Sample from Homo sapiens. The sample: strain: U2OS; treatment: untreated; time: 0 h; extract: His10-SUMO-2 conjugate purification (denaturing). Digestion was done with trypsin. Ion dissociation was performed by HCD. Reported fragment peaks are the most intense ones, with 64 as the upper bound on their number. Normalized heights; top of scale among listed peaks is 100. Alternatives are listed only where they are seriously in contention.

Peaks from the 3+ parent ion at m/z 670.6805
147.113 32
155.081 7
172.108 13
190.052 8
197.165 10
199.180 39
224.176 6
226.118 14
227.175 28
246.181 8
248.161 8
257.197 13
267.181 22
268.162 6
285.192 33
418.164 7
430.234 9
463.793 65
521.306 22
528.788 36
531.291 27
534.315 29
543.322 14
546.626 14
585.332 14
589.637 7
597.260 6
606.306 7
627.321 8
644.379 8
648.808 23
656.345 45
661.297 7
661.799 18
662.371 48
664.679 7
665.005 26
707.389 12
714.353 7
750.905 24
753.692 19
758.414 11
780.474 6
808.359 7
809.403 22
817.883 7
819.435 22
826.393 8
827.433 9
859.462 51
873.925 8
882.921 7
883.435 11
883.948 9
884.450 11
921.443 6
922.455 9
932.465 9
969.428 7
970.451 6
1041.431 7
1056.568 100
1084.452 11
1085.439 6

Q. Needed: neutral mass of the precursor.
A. With 1.00728 as the proton mass, (m/z − 1.00728) × 3 = 2009.020 Da.

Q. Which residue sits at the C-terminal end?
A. K, that is, lysine.

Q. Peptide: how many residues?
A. 18 residues long.

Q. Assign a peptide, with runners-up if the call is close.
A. (carb)-SLEHSGSLDDPNRISLVK
Probability correct: 0.99

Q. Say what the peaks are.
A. 147.113 y1 | 246.181 y2 | 463.793 y8²⁺ | 521.306 y9²⁺ | 707.389 y13²⁺ | 750.905 y14²⁺ | 819.435 y15²⁺ | 546.626 y15³⁺ | 883.948 y16²⁺ | 589.637 y16³⁺ | 597.260 b5 | 969.428 b9 | 1084.452 b10 | 826.393 b15²⁺ | 882.921 b16²⁺ | 932.465 b17²⁺ | 226.118 b2-H2O | 873.925 b16-H2O²⁺ | 664.679 precursor-H2O³⁺ | 665.005 precursor-NH3³⁺ | 884.450 y16²⁺ isotope